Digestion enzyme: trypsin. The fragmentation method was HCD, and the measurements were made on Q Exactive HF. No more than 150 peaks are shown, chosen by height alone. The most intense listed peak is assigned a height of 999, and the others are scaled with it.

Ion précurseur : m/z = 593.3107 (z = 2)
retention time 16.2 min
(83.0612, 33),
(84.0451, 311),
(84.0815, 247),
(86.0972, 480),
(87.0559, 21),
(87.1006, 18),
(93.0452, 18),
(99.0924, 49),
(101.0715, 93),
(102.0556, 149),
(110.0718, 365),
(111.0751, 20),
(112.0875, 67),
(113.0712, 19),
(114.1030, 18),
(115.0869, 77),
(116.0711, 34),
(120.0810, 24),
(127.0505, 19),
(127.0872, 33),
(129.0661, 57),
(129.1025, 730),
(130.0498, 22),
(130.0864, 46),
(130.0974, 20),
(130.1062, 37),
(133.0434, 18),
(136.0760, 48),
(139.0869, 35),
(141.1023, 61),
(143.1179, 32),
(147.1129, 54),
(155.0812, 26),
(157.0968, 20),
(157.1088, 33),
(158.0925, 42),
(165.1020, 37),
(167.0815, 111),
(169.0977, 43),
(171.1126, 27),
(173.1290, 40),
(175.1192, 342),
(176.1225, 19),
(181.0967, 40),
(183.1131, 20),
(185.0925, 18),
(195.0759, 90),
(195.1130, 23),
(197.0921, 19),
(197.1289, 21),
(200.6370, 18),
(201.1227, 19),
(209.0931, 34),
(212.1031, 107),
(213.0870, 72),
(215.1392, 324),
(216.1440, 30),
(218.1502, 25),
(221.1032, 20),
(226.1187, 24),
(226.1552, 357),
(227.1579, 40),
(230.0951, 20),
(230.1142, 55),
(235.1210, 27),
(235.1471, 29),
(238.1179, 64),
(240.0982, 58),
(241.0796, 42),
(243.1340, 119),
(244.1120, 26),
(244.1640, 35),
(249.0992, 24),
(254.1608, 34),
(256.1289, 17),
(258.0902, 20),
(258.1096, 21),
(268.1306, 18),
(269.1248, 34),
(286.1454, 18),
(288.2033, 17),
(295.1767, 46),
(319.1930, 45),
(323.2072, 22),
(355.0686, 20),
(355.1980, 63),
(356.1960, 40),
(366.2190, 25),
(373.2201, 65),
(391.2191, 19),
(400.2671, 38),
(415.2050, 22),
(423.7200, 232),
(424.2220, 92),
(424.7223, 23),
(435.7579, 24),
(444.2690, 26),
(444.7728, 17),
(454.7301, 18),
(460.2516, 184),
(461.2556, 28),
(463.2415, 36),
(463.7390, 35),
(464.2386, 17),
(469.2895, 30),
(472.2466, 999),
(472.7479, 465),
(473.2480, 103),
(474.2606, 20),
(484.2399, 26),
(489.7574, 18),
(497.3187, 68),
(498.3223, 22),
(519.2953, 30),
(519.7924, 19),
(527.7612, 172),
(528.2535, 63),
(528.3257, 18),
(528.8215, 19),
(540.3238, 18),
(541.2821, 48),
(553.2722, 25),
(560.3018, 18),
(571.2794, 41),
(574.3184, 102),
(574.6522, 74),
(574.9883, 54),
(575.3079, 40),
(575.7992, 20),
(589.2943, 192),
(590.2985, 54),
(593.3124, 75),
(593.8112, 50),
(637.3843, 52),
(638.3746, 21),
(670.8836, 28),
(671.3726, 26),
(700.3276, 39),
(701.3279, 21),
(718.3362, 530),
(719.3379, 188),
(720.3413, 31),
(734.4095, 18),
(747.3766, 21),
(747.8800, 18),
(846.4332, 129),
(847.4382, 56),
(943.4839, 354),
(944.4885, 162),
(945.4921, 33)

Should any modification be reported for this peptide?
No, none.

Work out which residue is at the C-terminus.
It is arginine (R).

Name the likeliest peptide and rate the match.
1) LEPKEESPTR [99%]

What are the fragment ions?
y8 2+ at 472.2466; y6 at 718.3362; immonium L/I at 86.0972; y8 2+ isotope at 472.7479; int(PK) at 226.1552; y8 at 943.4839; y1 at 175.1192; a2 at 215.1392; immonium E-H2O at 84.0451; immonium K-NH3 at 84.0815; y7 2+ at 423.7200; y5 at 589.2943; y6 isotope at 719.3379; y4 at 460.2516; y9-H2O 2+ at 527.7612; y8 isotope at 944.4885; immonium E at 102.0556; y7 at 846.4332; b2 at 243.1340; int(SP-H2O) at 167.0815; y8 2+ 2nd isotope at 473.2480; y7 2+ isotope at 424.2220; prec 2+ at 593.3124; immonium R-NH3 at 112.0875; y3 at 373.2201; int(EPK) at 355.1980; y9-NH3 2+ at 528.2535; y7 isotope at 847.4382; y5 isotope at 590.2985; prec 2+ isotope at 593.8112; y1-NH3 at 158.0925; y5-H2O at 571.2794; int(PK) isotope at 227.1579; y3-NH3 at 356.1960; y6-H2O at 700.3276; y8-H2O 2+ at 463.2415; y8-H2O 2+ isotope at 463.7390; y1-H2O at 157.1088; y8 2nd isotope at 945.4921; y6 2nd isotope at 720.3413; a2 isotope at 216.1440; y4 isotope at 461.2556; int(EPKE) at 484.2399; y7 2+ 2nd isotope at 424.7223; y7-NH3 2+ at 415.2050; y6-H2O isotope at 701.3279; int(SP-CO) at 157.0968; y1 isotope at 176.1225; immonium L/I isotope at 87.1006; int(SP) at 185.0925; y5-H2O 2+ at 286.1454; y8-H2O 2+ 2nd isotope at 464.2386